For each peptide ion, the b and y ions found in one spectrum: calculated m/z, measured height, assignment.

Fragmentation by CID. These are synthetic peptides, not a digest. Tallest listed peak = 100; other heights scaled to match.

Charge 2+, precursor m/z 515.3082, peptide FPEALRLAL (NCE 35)
203.139 <2> "y2"
245.128 <9> "b2"
357.700 <2> "b6^2+"
374.171 <7> "b3"
393.248 <2> "y7^2+"
414.242 <5> "b7^2+"
441.774 <100> "y8^2+"
445.208 <4> "b4"
449.761 <36> "b8^2+"
472.324 <8> "y4"
558.292 <2> "b5"
585.408 <12> "y5"
656.445 <18> "y6"
714.393 <4> "b6"
785.488 <33> "y7"
827.477 <3> "b7"
882.541 <5> "y8"
898.515 <4> "b8"

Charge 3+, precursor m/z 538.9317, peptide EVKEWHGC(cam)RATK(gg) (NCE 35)
261.156 <3> "y1"
362.203 <1> "y2"
403.701 <3> "y6^2+"
405.201 <1> "b6^2+"
472.230 <4> "y7^2+"
486.256 <3> "b4"
513.727 <100> "b8^2+"
565.270 <25> "y8^2+"
629.791 <8> "y9^2+"
677.820 <5> "b11^2+"
693.838 <6> "y10^2+"
749.372 <3> "y5"
806.394 <9> "y6"

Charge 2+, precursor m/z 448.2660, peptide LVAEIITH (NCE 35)
213.160 <36> "b2"
257.124 <2> "y2"
284.197 <4> "b3"
342.190 <3> "y6^2+"
370.208 <8> "y3"
391.724 <2> "y7^2+"
413.239 <5> "b4"
483.293 <9> "y4"
526.324 <4> "b5"
612.335 <10> "y5"
639.408 <2> "b6"
683.372 <100> "y6"
782.441 <2> "y7"

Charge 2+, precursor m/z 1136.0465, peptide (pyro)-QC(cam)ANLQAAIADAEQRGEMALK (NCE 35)
331.234 <1> "y3"
343.107 <4> "b3"
457.150 <16> "b4"
462.274 <6> "y4"
570.234 <85> "b5"
591.317 <1> "y5"
648.339 <5> "y6"
698.293 <11> "b6"
716.367 <1> "y13^2+"
751.885 <10> "y14^2+"
769.330 <100> "b7"
787.404 <12> "y15^2+"
804.440 <12> "y7"
812.381 <1> "b15^2+"
840.367 <36> "b8"
851.433 <7> "y16^2+"
905.413 <1> "b17^2+"
907.975 <11> "y17^2+"
932.498 <33> "y8"
953.451 <15> "b9"
964.997 <6> "y18^2+"
970.933 <5> "b18^2+"
1000.515 <6> "y19^2+"
1006.452 <6> "b19^2+"
1024.488 <4> "b10"
1061.541 <12> "y9"
1062.994 <8> "b20^2+"
1080.530 <1> "y20^2+"
1210.552 <1> "b12"
1247.605 <24> "y11"
1318.642 <55> "y12"
1431.726 <27> "y13"
1502.763 <23> "y14"
1573.800 <21> "y15"
1623.754 <6> "b15"
1680.776 <2> "b16"
1701.859 <5> "y16"
1809.818 <10> "b17"
1814.943 <1> "y17"
1940.859 <5> "b18"

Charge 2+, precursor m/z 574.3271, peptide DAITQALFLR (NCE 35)
175.119 <6> "y1"
187.071 <5> "b2"
288.203 <24> "y2"
300.155 <24> "b3"
401.203 <17> "b4"
424.753 <6> "y7^2+"
435.271 <99> "y3"
481.295 <36> "y8^2+"
529.262 <13> "b5"
548.355 <29> "y4"
600.299 <19> "b6"
619.393 <35> "y5"
713.383 <69> "b7"
747.451 <28> "y6"
848.499 <100> "y7"
860.451 <22> "b8"
961.583 <8> "y8"
973.535 <21> "b9"

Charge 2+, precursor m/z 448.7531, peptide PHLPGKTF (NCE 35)
166.086 <13> "y1"
223.132 <1> "b4^2+"
235.119 <100> "b2"
251.642 <3> "b5^2+"
267.134 <13> "y2"
315.690 <2> "b6^2+"
331.697 <1> "y6^2+"
348.203 <34> "b3"
366.214 <18> "b7^2+"
395.229 <1> "y3"
400.227 <20> "y7^2+"
502.277 <1> "b5"
549.303 <69> "y5"
630.372 <18> "b6"
662.387 <44> "y6"
731.420 <4> "b7"

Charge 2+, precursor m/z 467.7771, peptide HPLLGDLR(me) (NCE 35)
189.135 <1> "y1"
235.119 <26> "b2"
302.219 <100> "y2"
348.203 <1> "b3"
399.248 <43> "y7^2+"
461.287 <4> "b4"
474.267 <2> "y4"
587.351 <7> "y5"
633.336 <54> "b6"
700.435 <25> "y6"
797.488 <13> "y7"

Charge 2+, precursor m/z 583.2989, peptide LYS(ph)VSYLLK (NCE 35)
260.197 <7> "y2"
277.155 <49> "b2"
373.281 <8> "y3"
444.153 <15> "b3"
445.225 <34> "y7^2+"
526.757 <29> "y8^2+"
536.344 <16> "y4"
543.221 <3> "b4"
623.376 <61> "y5"
630.253 <3> "b5"
722.445 <29> "y6"
793.317 <1> "b6"
889.443 <100> "y7"
906.401 <2> "b7"
1019.485 <3> "b8"
1052.506 <9> "y8"

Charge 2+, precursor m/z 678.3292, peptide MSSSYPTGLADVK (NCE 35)
219.080 <4> "b2"
246.181 <5> "y2"
306.112 <4> "b3"
361.208 <3> "y3"
393.144 <3> "b4"
400.729 <1> "y8^2+"
432.245 <13> "y4"
482.261 <1> "y9^2+"
545.329 <2> "y5"
556.207 <20> "b5"
569.293 <1> "y11^2+"
602.351 <5> "y6"
612.809 <1> "y12^2+"
653.260 <2> "b6"
703.398 <2> "y7"
754.308 <2> "b7"
800.451 <100> "y8"
811.329 <1> "b8"
924.413 <7> "b9"
963.515 <20> "y9"
995.450 <3> "b10"
1050.547 <12> "y10"
1110.477 <9> "b11"
1137.579 <34> "y11"
1209.546 <6> "b12"

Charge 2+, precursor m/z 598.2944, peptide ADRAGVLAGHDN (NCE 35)
248.088 <2> "y2"
342.195 <1> "b7^2+"
343.172 <5> "b3"
385.147 <6> "y3"
442.168 <12> "y4"
471.231 <1> "b5"
474.754 <22> "b10^2+"
505.262 <23> "y10^2+"
513.205 <11> "y5"
532.268 <100> "b11^2+"
562.776 <2> "y11^2+"
570.299 <11> "b6"
626.289 <8> "y6"
683.383 <19> "b7"
754.421 <24> "b8"
782.379 <2> "y8"
811.442 <17> "b9"
853.416 <3> "y9"
948.501 <5> "b10"
1063.528 <2> "b11"

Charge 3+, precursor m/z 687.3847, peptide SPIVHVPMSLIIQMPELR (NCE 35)
288.203 <3> "y2"
298.176 <1> "b3"
365.716 <1> "b7^2+"
387.202 <4> "y6^2+"
397.245 <2> "b4"
417.246 <3> "y3"
443.744 <8> "y7^2+"
474.752 <3> "b9^2+"
500.286 <4> "y8^2+"
514.298 <56> "y4"
531.294 <21> "b10^2+"
534.303 <1> "b5"
587.836 <64> "b11^2+"
600.344 <3> "y10^2+"
633.372 <5> "b6"
644.378 <40> "b12^2+"
645.339 <45> "y5"
665.865 <7> "y11^2+"
708.408 <45> "b13^2+"
714.391 <2> "y12^2+"
730.425 <4> "b7"
773.397 <100> "y6"
822.454 <6> "b15^2+"
832.455 <2> "y14^2+"
861.465 <3> "b8"
881.989 <2> "y15^2+"
886.482 <26> "y7"
886.976 <9> "b16^2+"
943.518 <7> "b17^2+"
948.497 <4> "b9"
987.057 <2> "y17^2+"
999.566 <4> "y8"
1061.581 <7> "b10"
1112.650 <4> "y9"
1174.665 <12> "b11"
1287.749 <2> "b12"

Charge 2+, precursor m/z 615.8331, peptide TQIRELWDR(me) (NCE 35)
189.135 <24> "y1"
230.114 <9> "b2"
302.166 <2> "y4^2+"
304.162 <3> "y2"
343.198 <2> "b3"
444.738 <3> "y6^2+"
490.241 <9> "y3"
499.299 <8> "b4"
501.280 <7> "y7^2+"
521.769 <1> "b8^2+"
565.309 <4> "y8^2+"
603.325 <14> "y4"
628.341 <7> "b5"
732.367 <16> "y5"
741.425 <9> "b6"
927.505 <13> "b7"
1042.532 <100> "b8"

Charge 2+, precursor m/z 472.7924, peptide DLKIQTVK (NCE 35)
147.113 <4> "y1"
229.118 <3> "b2"
246.181 <2> "y2"
294.689 <2> "y5^2+"
347.229 <3> "y3"
350.205 <9> "b6^2+"
357.213 <2> "b3"
358.737 <33> "y6^2+"
415.279 <100> "y7^2+"
475.287 <2> "y4"
588.372 <41> "y5"
598.356 <2> "b5"
699.404 <3> "b6"
716.466 <19> "y6"
798.472 <6> "b7"